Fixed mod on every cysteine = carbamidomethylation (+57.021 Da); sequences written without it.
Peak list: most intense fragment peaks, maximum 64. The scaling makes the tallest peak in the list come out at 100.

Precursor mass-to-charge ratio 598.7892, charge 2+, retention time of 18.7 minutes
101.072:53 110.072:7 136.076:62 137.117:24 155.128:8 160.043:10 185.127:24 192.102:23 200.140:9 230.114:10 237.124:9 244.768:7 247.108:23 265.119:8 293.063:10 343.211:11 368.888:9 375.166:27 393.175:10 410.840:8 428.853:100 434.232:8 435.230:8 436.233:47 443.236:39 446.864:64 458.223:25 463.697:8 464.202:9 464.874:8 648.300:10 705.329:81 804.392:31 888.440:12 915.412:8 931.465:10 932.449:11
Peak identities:
101.072  imm(Q)
110.072  imm(H)
136.076  imm(Y)
185.127  y1
230.114  int. TQ
237.124  a2
247.108  b2-H2O
265.119  b2
375.166  b3-H2O
393.175  b3
436.233  y3
458.223  y8-NH3++
648.300  y5
705.329  y6
804.392  y7
932.449  y8
Matches:
  YTQVGPDHNR[+10.0083], 99%
PTMs: a heavy SILAC label on R10; Theoretical neutral mass: 1195.5610 Da; Precursor mass error: +2.4 ppm; Cleavages seen: 6 of 9; Protein: ATP-dependent RNA helicase A (DHX9, Q08211); Location: 200-209

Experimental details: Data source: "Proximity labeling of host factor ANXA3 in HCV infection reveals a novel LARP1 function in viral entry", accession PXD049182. Sample details: organism: Homo sapiens; hepatitis C virus; strain: Huh7.5; material: cell lysate streptavidin pull-down; extract: biotinylated proteins, streptavidin enrichment, in-gel trypsin digest. Protease: trypsin. Instrument and fragmentation method: Q Exactive, HCD.